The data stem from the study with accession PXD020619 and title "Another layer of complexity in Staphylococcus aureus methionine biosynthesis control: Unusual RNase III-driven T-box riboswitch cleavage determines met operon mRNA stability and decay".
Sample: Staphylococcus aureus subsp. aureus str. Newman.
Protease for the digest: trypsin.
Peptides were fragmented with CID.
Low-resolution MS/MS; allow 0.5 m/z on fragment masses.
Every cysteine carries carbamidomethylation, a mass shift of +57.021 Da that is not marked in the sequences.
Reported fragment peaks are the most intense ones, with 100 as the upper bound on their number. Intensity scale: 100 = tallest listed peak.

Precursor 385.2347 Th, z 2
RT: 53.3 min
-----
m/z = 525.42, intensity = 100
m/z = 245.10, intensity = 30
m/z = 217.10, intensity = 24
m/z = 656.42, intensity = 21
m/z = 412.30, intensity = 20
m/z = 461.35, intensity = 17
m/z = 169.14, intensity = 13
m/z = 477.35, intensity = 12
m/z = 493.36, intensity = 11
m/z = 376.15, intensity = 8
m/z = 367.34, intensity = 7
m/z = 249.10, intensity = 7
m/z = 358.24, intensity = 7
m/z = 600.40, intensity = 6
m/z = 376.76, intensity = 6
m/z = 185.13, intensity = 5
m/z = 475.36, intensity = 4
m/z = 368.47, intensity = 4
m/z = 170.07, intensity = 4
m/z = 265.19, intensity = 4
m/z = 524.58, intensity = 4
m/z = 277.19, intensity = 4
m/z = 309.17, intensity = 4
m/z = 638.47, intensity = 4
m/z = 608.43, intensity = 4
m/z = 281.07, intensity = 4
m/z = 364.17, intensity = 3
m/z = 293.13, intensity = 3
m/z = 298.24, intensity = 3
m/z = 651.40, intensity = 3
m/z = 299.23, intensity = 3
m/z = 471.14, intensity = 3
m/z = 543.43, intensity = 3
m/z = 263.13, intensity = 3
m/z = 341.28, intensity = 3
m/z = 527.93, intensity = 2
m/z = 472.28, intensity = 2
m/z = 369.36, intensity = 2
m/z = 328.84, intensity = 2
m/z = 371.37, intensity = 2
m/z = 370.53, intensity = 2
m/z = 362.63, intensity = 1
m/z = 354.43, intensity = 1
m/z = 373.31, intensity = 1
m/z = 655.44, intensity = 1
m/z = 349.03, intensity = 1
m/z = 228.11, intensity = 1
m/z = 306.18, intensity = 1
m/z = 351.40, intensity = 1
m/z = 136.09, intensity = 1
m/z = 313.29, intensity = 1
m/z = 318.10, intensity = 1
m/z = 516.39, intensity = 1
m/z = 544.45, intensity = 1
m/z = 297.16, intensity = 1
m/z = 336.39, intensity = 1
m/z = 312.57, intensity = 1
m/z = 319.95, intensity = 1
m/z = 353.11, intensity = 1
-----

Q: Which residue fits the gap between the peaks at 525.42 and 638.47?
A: The peaks are 113.05 apart, matching leucine or isoleucine (L/I) with residue mass 113.08.

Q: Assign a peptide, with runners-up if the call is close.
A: MLGVALR[+10.0083] [95%]

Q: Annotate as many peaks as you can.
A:
185.13	y1
217.10	a2
245.10	b2
298.24	y2
376.15	precursor-H2O²⁺
525.42	y5
638.47	y6